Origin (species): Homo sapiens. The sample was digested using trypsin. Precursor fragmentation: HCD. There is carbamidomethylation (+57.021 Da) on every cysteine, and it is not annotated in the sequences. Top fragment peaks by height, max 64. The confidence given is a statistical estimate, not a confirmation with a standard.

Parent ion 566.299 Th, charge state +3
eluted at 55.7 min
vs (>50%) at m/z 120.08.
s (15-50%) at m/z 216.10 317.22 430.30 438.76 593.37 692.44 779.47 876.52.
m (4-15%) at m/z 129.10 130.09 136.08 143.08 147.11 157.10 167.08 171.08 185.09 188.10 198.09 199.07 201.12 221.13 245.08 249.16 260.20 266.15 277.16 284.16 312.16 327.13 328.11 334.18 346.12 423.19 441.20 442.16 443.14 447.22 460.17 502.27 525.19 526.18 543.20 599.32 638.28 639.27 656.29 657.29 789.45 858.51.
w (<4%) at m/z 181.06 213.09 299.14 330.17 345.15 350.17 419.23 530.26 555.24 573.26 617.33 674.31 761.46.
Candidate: NTEDITFPSVYIGLK
Est. probability: 99%
Next best: -
PTMs: none
Monoisotopic mass: 1695.8720 Da
Intensity explained: 82%
Source protein: Tripartite motif-containing protein 16-like protein (TRIM16L, Q309B1)
Taxon: Homo sapiens
Residues whose order the peaks leave open: N1-T2, E3-D4
Matched peaks: 120.08 -> imm F, 129.10 -> y1-H2O, 130.09 -> y1-NH3, 136.08 -> imm Y, 147.11 -> y1, 157.10 -> internal-PS-CO, 167.08 -> internal-PS-H2O, 185.09 -> internal-PS, 188.10 -> a2, 198.09 -> b2-H2O, 199.07 -> b2-NH3, 216.10 -> b2, 245.08 -> internal-ED, 249.16 -> internal-YI-CO, 260.20 -> y2, 266.15 -> internal-PSV-H2O, 277.16 -> internal-YI, 284.16 -> internal-PSV, 312.16 -> internal-DIT-H2O, 317.22 -> y3, 327.13 -> b3-H2O, 328.11 -> b3-NH3, 330.17 -> internal-DIT, 334.18 -> internal-YIG, 346.12 -> internal-TED, 350.17 -> internal-SVY, 430.30 -> y4, 438.76 -> y8++, 442.16 -> b4-H2O, 443.14 -> b4-NH3, 460.17 -> b4, 555.24 -> b5-H2O, 573.26 -> b5, 593.37 -> y5, 617.33 -> internal-PSVYIG, 656.29 -> b6-H2O, 674.31 -> b6, 692.44 -> y6, 761.46 -> y7-H2O, 779.47 -> y7, 858.51 -> y8-H2O, 876.52 -> y8